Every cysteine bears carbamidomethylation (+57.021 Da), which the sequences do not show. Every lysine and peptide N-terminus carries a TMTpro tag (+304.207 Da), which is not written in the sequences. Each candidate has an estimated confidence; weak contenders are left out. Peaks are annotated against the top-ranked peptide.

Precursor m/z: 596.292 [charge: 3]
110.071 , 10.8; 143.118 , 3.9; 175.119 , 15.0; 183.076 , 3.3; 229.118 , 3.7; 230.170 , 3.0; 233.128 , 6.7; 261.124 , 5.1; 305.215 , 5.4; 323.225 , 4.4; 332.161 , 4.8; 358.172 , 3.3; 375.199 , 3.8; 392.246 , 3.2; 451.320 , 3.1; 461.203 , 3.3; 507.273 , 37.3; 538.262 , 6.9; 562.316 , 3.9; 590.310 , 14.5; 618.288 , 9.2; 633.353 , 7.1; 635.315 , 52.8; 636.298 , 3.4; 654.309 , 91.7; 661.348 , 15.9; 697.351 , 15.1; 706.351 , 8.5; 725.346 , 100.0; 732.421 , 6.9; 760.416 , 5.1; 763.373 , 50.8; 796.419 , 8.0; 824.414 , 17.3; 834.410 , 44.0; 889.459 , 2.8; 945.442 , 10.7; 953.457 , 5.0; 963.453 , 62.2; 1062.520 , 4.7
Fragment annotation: 175.119 y1; 229.118 int. VE; 261.124 y4-NH3++; 305.215 whole tag; 332.161 int. APY; 358.172 y3-NH3; 375.199 y3; 392.246 b1; 461.203 int. PYAE; 507.273 b2; 538.262 y4; 590.310 b3-CH4SO; 618.288 y5-NH3; 635.315 y5; 636.298 b3-H2O; 654.309 b3; 661.348 b4-CH4SO; 697.351 a4; 706.351 y6; 725.346 b4; 760.416 b5-CH4SO; 763.373 y7; 796.419 a5; 824.414 b5; 834.410 y8; 889.459 b6-CH4SO; 945.442 y9-H2O; 953.457 b6; 963.453 y9; 1062.520 y10
First choice: SDM[+15.9949]AVEAGAPYAER
Chance of being right: 99%
Mods: oxidation on M3
Explained intensity: 92%
Cleavages seen: 12 of 13
Protein: Immunoglobulin superfamily member 8 (Igsf8, A0A8I6ANQ3)
Location: 272-285
Taxon: Rattus norvegicus
Observed mass: 1785.854 Da
Residues the ladder does not order: A12-E13

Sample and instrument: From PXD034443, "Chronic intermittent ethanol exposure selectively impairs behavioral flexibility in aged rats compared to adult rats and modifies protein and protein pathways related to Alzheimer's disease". The sample analysed here came from Rattus norvegicus. Experimental condition: material: hippocampus; time: young adult (8 weeks old at start); tmt mix: ethanol gavage and water gavage rats; fraction: 5. Peptides were produced with trypsin as the protease. Instrument of acquisition: Q Exactive HF.